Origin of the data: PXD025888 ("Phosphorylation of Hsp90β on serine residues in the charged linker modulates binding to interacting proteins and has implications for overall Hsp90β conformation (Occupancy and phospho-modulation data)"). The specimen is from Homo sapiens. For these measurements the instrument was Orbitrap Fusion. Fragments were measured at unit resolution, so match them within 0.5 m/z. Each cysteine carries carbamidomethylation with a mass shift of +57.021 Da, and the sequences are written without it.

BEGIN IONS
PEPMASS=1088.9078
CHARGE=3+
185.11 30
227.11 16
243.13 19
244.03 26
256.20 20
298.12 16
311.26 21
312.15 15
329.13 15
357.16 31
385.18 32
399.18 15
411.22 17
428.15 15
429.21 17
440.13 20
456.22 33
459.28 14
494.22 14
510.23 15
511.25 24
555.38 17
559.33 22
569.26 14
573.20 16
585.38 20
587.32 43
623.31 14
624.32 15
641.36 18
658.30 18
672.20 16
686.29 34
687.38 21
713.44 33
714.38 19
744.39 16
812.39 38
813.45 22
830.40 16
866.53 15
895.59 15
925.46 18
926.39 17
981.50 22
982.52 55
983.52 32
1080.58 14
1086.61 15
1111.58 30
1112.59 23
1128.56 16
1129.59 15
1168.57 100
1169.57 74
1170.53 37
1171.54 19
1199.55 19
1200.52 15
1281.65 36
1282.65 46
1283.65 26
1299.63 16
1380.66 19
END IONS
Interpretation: GGELVMVPNVEAILEDFAVLGEGLVQTVEAR(+10) (secure, 99%)
Modified residues: a heavy SILAC label on R31; Mass error: +0.9 ppm; Bond coverage: 17 of 30; Measured neutral mass: 3263.702 Da
Identified fragments:
y1	185.11
b3	244.03
y2	256.20
a4	329.13
b4	357.16
y3	385.18
b5	456.22
b6-H2O	569.26
y5	585.38
b6	587.32
y12(2+)	641.36
a7	658.30
b7	686.29
y6	713.44
y6 isotope	714.38
y7	812.39
y7 isotope	813.45
y8	925.46
y9	982.52
y9 isotope	983.52
y10	1111.58
y10 isotope	1112.59
y11	1168.57
y11 isotope	1169.57
y12	1281.65
y13	1380.66